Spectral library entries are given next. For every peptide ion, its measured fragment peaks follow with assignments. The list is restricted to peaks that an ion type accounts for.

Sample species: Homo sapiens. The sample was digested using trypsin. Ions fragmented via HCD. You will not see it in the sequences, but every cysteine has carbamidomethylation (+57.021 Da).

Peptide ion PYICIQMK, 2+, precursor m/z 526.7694
101.071(10) [Q immonium]
104.053(7) [M immonium]
129.102(46) [y1-H2O]
130.086(20) [y1-NH3]
133.043(3) [C(cam) immonium]
136.076(42) [Y immonium]
147.113(28) [y1]
233.128(100) [a2]
242.150(5) [int IQ]
246.127(11) [int IC-CO]
249.159(8) [int YI-CO]
261.123(49) [b2]
274.122(24) [int IC]
277.155(3) [int YI]
278.153(14) [y2]
374.207(7) [b3]
387.206(12) [int ICI]
388.201(10) [y3-H2O]
389.185(17) [y3-NH3]
402.181(21) [int CIQ]
406.212(16) [y3]
437.185(12) [int YIC]
515.265(8) [int ICIQ]
519.296(20) [y4]
534.238(9) [b4]
662.300(3) [y5-NH3]
679.326(43) [y5]
792.410(61) [y6]
955.473(40) [y7]
Match confidence: 0.99

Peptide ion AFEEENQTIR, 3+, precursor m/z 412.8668
120.081(58) [F immonium]
175.119(39) [y1]
191.118(100) [a2]
219.113(47) [b2]
231.098(7) [int EE-CO]
241.082(23) [int EE-H2O]
249.124(5) [int FE-CO]
250.153(7) [y4-H2O++]
259.092(14) [int EE]
277.120(9) [int FE]
288.204(59) [y2]
348.156(12) [b3]
370.125(5) [int EEE-H2O]
388.136(3) [int EEE]
389.251(88) [y3]
406.160(3) [int FEE]
459.187(5) [b4-H2O]
477.199(11) [b4]
499.299(7) [y4-H2O]
500.286(18) [y4-NH3]
500.740(3) [y8-H2O++]
517.311(27) [y4]
606.241(10) [b5]
614.327(8) [y5-NH3]
631.355(11) [y5]
703.262(3) [b6-NH3]
720.287(5) [b6]
742.386(3) [y6-H2O]
743.376(6) [y6-NH3]
760.390(9) [y6]
Match confidence: 0.99

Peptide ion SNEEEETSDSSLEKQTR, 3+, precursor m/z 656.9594
102.055(27) [E immonium]
174.087(14) [a2]
175.119(33) [y1]
185.056(40) [b2-NH3]
202.082(100) [b2]
213.087(13) [int ET-H2O]
231.097(15) [int ET]
241.081(23) [int EE-H2O]
259.092(23) [int EE]
276.167(16) [y2]
314.098(37) [b3-NH3]
331.125(29) [b3]
404.225(15) [y3]
474.760(18) [y8++]
575.787(39) [y10++]
626.312(83) [y11++]
661.360(40) [y5]
681.828(28) [y12-H2O++]
690.834(55) [y12++]
746.350(33) [y13-H2O++]
755.354(81) [y13++]
774.448(17) [y6]
810.867(26) [y14-H2O++]
819.876(64) [y14++]
861.478(21) [y7]
875.394(17) [y15-H2O++]
875.893(23) [y15-NH3++]
884.400(51) [y15++]
948.513(33) [y8]
1063.543(19) [y9]
1150.568(31) [y10]
1251.617(20) [y11]
Match confidence: 0.99